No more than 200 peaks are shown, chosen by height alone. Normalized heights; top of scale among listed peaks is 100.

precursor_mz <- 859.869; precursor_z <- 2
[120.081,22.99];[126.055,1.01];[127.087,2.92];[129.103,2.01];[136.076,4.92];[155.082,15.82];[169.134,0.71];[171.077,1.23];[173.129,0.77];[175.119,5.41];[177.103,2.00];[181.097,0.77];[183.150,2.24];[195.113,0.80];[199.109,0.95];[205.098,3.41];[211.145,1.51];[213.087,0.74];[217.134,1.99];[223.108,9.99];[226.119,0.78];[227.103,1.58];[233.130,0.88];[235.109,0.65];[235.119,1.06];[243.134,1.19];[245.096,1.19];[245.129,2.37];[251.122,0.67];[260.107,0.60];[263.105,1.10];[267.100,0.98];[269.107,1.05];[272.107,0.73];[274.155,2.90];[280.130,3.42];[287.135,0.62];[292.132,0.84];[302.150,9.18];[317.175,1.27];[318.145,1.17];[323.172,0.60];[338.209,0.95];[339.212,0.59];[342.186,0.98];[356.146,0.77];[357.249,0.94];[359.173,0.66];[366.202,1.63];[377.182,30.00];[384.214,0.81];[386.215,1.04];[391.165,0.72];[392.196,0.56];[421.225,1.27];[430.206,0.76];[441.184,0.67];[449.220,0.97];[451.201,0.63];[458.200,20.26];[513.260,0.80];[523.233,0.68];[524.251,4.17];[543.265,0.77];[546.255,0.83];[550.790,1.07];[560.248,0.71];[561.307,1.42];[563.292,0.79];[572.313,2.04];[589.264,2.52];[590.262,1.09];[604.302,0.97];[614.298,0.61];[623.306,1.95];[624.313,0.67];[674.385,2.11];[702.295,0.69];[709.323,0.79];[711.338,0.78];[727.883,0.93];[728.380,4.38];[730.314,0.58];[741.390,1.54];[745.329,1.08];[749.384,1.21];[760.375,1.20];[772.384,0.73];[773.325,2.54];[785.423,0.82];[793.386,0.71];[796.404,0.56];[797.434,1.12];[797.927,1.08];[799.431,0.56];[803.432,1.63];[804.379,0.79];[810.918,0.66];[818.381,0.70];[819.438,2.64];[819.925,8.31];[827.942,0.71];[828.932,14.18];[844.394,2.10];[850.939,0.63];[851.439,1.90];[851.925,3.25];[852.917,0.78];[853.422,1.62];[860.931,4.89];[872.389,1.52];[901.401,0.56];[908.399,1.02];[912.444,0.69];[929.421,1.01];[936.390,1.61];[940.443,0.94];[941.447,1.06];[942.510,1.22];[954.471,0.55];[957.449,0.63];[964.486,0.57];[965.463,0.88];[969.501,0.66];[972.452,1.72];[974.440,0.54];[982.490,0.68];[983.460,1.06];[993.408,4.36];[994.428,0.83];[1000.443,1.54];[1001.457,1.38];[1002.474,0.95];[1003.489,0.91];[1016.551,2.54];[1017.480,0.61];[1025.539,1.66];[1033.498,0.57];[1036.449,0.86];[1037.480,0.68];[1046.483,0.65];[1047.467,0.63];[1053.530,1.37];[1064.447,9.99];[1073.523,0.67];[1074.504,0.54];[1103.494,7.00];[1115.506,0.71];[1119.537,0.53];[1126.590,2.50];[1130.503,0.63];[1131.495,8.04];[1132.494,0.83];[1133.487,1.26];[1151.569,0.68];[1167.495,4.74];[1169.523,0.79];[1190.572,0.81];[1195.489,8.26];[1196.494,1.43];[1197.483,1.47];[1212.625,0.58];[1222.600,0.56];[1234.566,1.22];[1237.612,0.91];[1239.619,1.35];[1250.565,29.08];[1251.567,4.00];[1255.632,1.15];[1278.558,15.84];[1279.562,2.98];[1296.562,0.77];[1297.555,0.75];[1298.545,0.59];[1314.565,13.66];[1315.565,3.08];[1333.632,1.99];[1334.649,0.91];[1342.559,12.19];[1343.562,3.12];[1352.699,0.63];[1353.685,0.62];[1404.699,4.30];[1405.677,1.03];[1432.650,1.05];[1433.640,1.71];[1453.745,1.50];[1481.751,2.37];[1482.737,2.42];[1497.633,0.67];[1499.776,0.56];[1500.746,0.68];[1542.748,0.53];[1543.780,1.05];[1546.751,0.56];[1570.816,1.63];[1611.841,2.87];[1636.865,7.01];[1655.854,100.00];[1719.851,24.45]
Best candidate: GREDPM[+15.9949]AYGAMFPGFG (99%)
Elemental formula: C76H107N19O23S2 | Monoisotopic mass: 1717.7229 Da | Backbone bonds with an ion: 10 of 15 | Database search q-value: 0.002 | Organism: Homo sapiens
Explained peaks: imm F at 120.081 | imm Y at 136.076 | y2-H2O at 205.098 | y2 at 223.108 | GAM internal at 260.107 | y3 at 280.130 | FPG internal at 302.150 | y4-H2O at 359.173 | y4 at 377.182 | a4 at 430.206 | FPGF internal at 449.220 | b4 at 458.200 | y5 at 524.251 | b6 at 702.295 | b7-CH4SO at 709.323 | a7 at 745.329 | b7 at 773.325 | b8-CH4SO at 872.389 | a8 at 908.399 | b8 at 936.390 | b9 at 993.408 | b10-CH4SO at 1000.443 | a10 at 1036.449 | b10 at 1064.447 | b11-CH4SO at 1131.495 | b11-CH4SO iso1 at 1132.494 | a11 at 1167.495 | b11 at 1195.489 | b11 iso1 at 1196.494 | b12-CH4SO at 1278.558 | b12-CH4SO iso1 at 1279.562 | a12 at 1314.565 | a12 iso1 at 1315.565 | b12 at 1342.559 | b12 iso1 at 1343.562

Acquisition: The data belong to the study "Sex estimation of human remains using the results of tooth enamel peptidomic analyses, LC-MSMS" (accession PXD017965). The sample was prepared from Homo sapiens. The peptides were analyzed without enzymatic digestion. Instrument | Q Exactive.